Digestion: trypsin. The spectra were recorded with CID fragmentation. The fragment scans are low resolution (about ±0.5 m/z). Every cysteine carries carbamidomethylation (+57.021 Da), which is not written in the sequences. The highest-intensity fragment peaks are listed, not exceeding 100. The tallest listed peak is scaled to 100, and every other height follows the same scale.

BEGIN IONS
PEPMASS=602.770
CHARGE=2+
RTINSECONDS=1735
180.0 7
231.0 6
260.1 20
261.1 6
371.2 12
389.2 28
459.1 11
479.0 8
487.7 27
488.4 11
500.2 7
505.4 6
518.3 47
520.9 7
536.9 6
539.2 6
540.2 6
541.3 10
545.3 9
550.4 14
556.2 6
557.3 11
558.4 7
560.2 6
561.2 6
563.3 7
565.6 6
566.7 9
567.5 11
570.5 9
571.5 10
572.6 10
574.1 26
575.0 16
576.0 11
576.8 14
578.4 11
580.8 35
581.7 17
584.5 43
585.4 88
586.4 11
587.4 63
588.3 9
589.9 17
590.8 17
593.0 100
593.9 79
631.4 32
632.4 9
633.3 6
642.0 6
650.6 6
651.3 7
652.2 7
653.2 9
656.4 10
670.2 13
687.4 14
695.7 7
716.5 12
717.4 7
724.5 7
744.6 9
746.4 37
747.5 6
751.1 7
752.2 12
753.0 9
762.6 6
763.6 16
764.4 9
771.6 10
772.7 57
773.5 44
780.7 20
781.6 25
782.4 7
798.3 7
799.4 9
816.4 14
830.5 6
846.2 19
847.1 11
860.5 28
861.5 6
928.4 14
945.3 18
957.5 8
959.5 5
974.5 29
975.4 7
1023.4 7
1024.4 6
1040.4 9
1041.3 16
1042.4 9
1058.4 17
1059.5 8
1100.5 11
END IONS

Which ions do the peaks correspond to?
b2 = 231.0; y2 = 260.1; y3-H2O = 371.2; y3 = 389.2; b4 = 459.1; y8(2+) = 487.7; y4-H2O = 500.2; y4 = 518.3; y9(2+) = 545.3; b5-H2O = 556.2; b5 = 574.1; y5 = 631.4; y5+i = 632.4; b6-NH3 = 670.2; b6 = 687.4; y6 = 746.4; y6+i = 747.5; b7-H2O = 798.3; b7 = 816.4; y7 = 860.5; y7+i = 861.5; b8-NH3 = 928.4; b8 = 945.3; y8-NH3 = 957.5; y8 = 974.5; y8+i = 975.4; b9-H2O = 1040.4; b9-NH3 = 1041.3; b9-NH3+i = 1042.4; b9 = 1058.4; b9+i = 1059.5

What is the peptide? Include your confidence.
DDNNDLEELK, very high

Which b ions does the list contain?
b2, b4, b5, b6, b7, b8 and b9.

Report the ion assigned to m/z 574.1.
The annotation at m/z 574.1 is b5, which stands for the first 5 residues (DDNND), charge 1+.

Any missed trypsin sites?
The peptide contains none.